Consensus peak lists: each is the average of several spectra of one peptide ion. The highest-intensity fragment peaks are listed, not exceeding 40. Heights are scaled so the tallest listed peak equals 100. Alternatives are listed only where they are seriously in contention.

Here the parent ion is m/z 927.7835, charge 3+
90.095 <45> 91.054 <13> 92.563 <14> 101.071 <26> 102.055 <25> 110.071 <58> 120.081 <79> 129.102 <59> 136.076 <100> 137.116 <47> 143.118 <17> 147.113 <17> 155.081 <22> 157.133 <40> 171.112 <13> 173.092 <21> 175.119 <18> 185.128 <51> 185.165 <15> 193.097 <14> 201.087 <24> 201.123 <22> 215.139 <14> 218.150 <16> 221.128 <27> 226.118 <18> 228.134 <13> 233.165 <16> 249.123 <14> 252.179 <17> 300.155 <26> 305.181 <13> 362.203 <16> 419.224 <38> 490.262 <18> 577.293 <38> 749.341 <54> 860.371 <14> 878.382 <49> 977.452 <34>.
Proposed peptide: LADCTAQDLNRTELFLVEGDSAGGSAK
Confidence: high, 90%
Modified residues: none
Matched intensity: 57%
Bond coverage: 12 of 26
Organism: Escherichia coli
Ion assignments: [(101.071, "immonium Q"), (102.055, "immonium E"), (120.081, "immonium F"), (129.102, "y1-H2O"), (147.113, "y1"), (157.133, "a2"), (173.092, "y4-NH3^2+"), (185.128, "b2"), (201.123, "y2-NH3"), (218.150, "y2"), (228.134, "int. LN"), (300.155, "b3"), (305.181, "y3"), (362.203, "y4"), (419.224, "y5"), (490.262, "y6"), (577.293, "y7"), (749.341, "y9"), (860.371, "y10-H2O"), (878.382, "y10"), (977.452, "y11")]

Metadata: The sample was obtained from Escherichia coli. Fragment ions were generated by HCD.